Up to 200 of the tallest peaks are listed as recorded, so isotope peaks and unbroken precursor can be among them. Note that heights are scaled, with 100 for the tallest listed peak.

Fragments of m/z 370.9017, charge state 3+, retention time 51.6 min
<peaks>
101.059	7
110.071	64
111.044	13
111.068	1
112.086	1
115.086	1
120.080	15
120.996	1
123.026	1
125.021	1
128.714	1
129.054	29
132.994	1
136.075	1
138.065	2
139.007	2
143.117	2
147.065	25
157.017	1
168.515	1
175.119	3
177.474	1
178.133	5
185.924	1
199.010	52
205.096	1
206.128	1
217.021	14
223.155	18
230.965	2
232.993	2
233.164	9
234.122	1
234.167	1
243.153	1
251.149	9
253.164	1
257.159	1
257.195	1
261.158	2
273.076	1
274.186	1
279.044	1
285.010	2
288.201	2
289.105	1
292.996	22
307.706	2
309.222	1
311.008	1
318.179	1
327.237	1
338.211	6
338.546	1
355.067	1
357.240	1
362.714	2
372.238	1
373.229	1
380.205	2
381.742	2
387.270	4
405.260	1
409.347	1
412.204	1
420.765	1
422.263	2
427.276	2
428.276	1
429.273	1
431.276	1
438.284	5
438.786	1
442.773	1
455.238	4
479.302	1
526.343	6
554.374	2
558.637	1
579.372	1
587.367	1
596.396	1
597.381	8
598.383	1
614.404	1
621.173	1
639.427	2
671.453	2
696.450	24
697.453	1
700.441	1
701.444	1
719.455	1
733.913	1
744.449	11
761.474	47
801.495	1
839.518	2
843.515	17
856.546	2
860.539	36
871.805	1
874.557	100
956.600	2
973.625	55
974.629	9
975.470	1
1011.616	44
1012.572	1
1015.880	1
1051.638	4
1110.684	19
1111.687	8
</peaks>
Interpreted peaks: 110.071 imm. H | 112.086 imm. R-NH3 | 120.080 imm. F | 223.155 a2 | 251.149 b2 | 257.159 y2-NH3 | 274.186 y2 | 318.179 internal LFG | 357.240 y6^2 | 362.714 b6^2 | 380.205 b3-H2O | 387.270 y3 | 422.263 y7-NH3^2 | 455.238 b4 | 526.343 y4-NH3 | 639.427 y5-NH3 | 696.450 y6-NH3 | 697.453 y6-NH3 isotope | 843.515 y7-NH3 | 860.539 y7 | 956.600 y8-NH3 | 973.625 y8 | 974.629 y8 isotope | 1110.684 precursor | 1111.687 precursor isotope
Leading candidate: HLFGLRIRV
Match confidence: 99%
Calculated monoisotopic mass: 1109.6822 Da; Intensity explained: 39%; Cleavages seen: 6 of 8; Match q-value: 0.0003; Order not fixed by the main ion series: L5-R6, R8-V9

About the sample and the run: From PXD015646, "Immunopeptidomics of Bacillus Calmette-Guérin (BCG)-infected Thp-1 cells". Sample conditions: organism: Homo sapiens infected with Mycobacterium bovis BCG; strain: THP-1; material: macrophage-like cells (PMA-differentiated); treatment: infection with BCG-GFP; extract: HLA class I-bound peptides (W6/32 immunoprecipitation); fraction: pooled odd HPLC fractions. A protease was not used on the sample before the peptides were measured. MS used: Orbitrap Fusion Lumos.